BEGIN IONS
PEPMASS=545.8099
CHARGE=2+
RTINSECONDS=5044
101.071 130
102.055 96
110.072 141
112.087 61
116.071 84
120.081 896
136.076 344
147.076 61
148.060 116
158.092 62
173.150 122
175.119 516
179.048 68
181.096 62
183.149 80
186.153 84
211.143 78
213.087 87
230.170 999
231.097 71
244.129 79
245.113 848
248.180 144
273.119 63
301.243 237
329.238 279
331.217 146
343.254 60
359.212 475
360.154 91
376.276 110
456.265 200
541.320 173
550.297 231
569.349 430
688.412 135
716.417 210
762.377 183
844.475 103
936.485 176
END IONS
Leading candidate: [TMT6plex]-VPDFLDR
Confidence: 0.85
Mods: a TMT 6/10/11-plex tag on the N-terminus | Explained intensity: 44% | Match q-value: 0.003 | From protein: BPI fold containing family B member 2 (BPIFB2, F6UW76) | Location: 53-59 | Taxon: Equus caballus | Peptide ends: one end was not made by the enzyme
What each peak is:
tag ion: 230.17
Imm-F: 120.08
y1: 175.12
b1: 329.24
a1: 301.24
y4: 550.30
y6: 762.38
b3: 541.32
internal PDF: 360.15
y2-NH3: 273.12
y1-NH3: 158.09
Imm-R-NH3: 112.09

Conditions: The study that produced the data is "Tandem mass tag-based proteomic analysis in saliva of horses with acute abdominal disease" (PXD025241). The origin of the sample is Equus caballus. Sample conditions: material: saliva; mixed conditions: acute abdominal disease and healthy horses with pooled internal standard. Proteins were digested with trypsin. Tandem mass spectra were obtained on Q Exactive Plus.